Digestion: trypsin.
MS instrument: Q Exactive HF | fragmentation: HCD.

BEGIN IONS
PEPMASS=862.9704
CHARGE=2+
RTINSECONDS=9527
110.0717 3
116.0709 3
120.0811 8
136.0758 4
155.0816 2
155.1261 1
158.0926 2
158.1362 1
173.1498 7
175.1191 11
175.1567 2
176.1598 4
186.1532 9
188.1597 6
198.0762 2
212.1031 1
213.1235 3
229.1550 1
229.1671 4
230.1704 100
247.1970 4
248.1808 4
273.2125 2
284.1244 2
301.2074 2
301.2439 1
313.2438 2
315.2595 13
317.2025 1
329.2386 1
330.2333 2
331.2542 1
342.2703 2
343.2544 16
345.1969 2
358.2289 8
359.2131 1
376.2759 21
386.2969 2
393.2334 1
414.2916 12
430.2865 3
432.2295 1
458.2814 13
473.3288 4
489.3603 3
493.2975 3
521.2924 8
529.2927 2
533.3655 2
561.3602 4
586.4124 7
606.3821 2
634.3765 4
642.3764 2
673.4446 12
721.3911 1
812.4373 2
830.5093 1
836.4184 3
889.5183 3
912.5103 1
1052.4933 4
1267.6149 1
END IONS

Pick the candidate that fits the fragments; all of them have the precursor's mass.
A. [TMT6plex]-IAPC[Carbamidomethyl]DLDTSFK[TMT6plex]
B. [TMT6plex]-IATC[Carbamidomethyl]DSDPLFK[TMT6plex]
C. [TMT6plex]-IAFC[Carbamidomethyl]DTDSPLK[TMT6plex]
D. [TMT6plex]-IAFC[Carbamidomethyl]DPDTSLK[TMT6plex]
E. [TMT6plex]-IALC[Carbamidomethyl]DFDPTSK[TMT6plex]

(C)
Matches (b and y ions) = 3 for A, 3 for B, 11 for C, 8 for D and 3 for E.

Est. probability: 0.99
Assignments: y1 376.2759, y2 489.3603, y3 586.4124, y4 673.4446, y6 889.5183, b1 343.2544, b2 414.2916, b3 561.3602, b4 721.3911, b5 836.4184, b7 1052.4933, a1 315.2595, a2 386.2969, a3 533.3655, F immonium 120.0811, intact tag 230.1704